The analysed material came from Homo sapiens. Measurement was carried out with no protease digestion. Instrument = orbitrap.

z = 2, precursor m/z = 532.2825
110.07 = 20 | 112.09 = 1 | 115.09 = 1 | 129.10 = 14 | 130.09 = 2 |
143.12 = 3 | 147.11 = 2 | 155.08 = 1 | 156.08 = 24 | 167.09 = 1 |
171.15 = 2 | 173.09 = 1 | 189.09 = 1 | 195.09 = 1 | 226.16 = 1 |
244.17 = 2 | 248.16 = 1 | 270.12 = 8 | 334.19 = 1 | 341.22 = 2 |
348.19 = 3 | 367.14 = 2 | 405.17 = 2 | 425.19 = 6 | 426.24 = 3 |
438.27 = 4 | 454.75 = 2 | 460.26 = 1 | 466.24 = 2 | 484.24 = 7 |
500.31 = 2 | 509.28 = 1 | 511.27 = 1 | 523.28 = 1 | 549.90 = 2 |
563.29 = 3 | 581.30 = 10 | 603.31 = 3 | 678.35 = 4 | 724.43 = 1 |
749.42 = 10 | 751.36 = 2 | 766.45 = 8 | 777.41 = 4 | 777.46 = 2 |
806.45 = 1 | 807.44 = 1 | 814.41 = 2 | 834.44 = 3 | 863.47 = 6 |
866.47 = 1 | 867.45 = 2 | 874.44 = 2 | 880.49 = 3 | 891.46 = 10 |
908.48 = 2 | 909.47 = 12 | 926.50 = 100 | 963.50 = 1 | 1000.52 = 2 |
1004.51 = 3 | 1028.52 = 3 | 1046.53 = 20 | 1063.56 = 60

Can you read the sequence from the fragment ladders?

The precursor ion (m/z 532.2825, charge 2+) has a neutral mass of 1062.550 Da.

With water plus a proton (19.018) as the starting point, the y ladder from the C-terminus reads:
y1 156.08: +137.06 = H
y? 270.12: +114.04 = possibly N, or G + G
y? 466.24: +196.12 = a gap consistent with P + V
y? 563.29: +97.05 = P
y? 751.36: +188.07 = a gap consistent with G + M, or S + T
Taking the last y ion from MH+ leaves 312.20 = possibly R + R

Combined: [gap 312.20][gap 188.07]P[gap 196.12][gap 114.04]H. These steps give only the mass of each gap.

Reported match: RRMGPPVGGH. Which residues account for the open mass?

312.20: RR, 312.202 by calculation
188.07: MG, 188.062 by calculation
196.12: PV, 196.121 by calculation
114.04: GG, 114.043 by calculation
The peptide's calculated mass is 1062.551 Da.

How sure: 0.99
Labelled peaks: 156.08 is y_1, 270.12 is y_3, 466.24 is y_5, 563.29 is y_6, 751.36 is y_8, 348.19 is b_6^2+, 426.24 is b_8^2+, 908.48 is b_9, 454.75 is b_9^2+, 195.09 is y_2-18, 484.24 is b_4-17, 581.30 is b_5-17, 678.35 is b_6-17, 777.41 is b_7-17, 834.44 is b_8-17, 891.46 is b_9-17, 880.49 is a_9, 523.28 is p-18^2+, 1063.56 is p, 110.07 is immonium H, 112.09 is immonium R-17